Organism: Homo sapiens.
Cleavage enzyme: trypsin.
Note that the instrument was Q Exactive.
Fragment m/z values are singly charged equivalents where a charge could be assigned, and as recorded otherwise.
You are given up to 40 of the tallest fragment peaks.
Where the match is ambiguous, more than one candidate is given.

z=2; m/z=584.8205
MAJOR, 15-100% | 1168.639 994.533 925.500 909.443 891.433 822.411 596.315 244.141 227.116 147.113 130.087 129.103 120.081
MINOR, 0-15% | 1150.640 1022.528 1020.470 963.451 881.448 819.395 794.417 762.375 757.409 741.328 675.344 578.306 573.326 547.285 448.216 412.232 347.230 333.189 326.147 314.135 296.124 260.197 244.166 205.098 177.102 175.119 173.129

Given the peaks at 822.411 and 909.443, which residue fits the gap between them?
The distance between the peaks is 87.032, which fits the residue mass of serine (S), 87.032.

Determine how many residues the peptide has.
Length: 11 residues.

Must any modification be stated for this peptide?
The answer is no.

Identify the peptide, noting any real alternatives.
SRPAPSPESIK - 99%

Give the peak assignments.
129.103 [y1-H2O], 130.087 [y1-NH3], 147.113 [y1], 227.116 [b2-NH3], 244.141 [b2], 260.197 [y2], 296.124 [internal SPE-H2O], 314.135 [internal SPE], 347.230 [y3], 412.232 [b4], 573.326 [y5], 578.306 [b6-H2O], 596.315 [b6], 757.409 [y7], 794.417 [a8], 822.411 [b8], 881.448 [a9], 891.433 [b9-H2O], 909.443 [b9], 925.500 [y9], 994.533 [a10], 1022.528 [b10], 1168.639 [precursor]

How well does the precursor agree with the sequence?
Theoretical m/z 584.8197; mass error +1.4 ppm.